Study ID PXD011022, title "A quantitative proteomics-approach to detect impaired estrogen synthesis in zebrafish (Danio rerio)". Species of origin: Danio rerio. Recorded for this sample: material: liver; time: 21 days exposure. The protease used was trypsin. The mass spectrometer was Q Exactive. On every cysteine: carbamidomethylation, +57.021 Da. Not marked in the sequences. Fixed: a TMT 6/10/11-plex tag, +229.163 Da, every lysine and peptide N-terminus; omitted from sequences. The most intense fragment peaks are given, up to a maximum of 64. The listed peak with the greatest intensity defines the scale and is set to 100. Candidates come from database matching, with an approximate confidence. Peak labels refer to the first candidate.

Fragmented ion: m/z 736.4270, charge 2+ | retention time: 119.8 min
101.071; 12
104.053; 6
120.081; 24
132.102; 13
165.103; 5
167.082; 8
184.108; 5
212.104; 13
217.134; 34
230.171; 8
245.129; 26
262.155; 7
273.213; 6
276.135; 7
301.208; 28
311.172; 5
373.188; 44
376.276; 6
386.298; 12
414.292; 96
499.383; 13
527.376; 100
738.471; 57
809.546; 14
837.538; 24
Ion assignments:
y1 +L 132.10
b1 +A 301.21
b2 +L 414.29
b3 +I 527.38
b5 +PN 738.47
b6 +V 837.54
y3-H2O 373.19
a1 273.21
a2 386.30
a3 499.38
a6 809.55
int(PN-CO) 184.11
int(PN) 212.10
int(PF-CO) 217.13
int(PF) 245.13
int(FQ) 276.14
int(PNV) 311.17
immonium Q 101.07
immonium M 104.05
immonium F 120.08
intact tag 230.17
Sequence: ALIPNVPFQML - 0.99
Modified residues: only the fixed ones
Elemental formula: C67[13C]4H115N14[15N]O16S
Theoretical neutral mass: 1470.8471 Da
Mass error: -5.2 ppm
Share of listed intensity explained: 95%
Bond coverage: 6 of 10
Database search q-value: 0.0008
Specificity: one end was not made by the enzyme